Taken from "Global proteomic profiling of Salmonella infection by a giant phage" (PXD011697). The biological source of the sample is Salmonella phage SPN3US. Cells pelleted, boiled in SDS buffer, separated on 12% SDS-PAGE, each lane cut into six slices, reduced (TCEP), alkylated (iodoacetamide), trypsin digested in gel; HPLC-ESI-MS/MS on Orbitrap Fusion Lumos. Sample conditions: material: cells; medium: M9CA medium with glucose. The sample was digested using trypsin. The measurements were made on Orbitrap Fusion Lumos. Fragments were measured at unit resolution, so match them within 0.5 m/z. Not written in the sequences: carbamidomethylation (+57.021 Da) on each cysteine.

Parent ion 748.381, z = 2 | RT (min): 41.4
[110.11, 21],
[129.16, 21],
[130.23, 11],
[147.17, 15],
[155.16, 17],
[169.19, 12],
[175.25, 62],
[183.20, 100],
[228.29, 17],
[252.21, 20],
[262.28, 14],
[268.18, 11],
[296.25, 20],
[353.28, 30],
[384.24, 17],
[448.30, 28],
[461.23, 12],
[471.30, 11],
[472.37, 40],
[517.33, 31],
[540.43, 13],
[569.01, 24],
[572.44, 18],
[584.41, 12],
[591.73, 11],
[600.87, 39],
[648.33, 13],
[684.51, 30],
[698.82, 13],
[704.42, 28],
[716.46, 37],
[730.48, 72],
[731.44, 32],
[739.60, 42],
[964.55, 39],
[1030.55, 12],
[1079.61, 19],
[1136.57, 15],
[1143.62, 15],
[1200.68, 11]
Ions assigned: [(147.17, "y1 +K"), (448.30, "y4 +GPM[Oxidation]"), (648.33, "y6 +TV"), (1143.62, "y11"), (572.44, "y11++"), (1200.68, "y12 +G"), (600.87, "y12++"), (183.20, "b2 +[Delta:H(2)C(2)]-VG"), (296.25, "b3 +I"), (353.28, "b4 +G"), (129.16, "y1-H2O"), (384.24, "y7-H2O++"), (471.30, "y9-H2O++"), (1030.55, "b11-H2O"), (155.16, "a2"), (268.18, "a3"), (739.60, "precursor-H2O++"), (110.11, "imm H")]
Sequences that fit:
  [Delta:H(2)C(2)]-VGIGPSSSHTVGPM[Oxidation]K: 0.30
Measured neutral mass: 1494.747 Da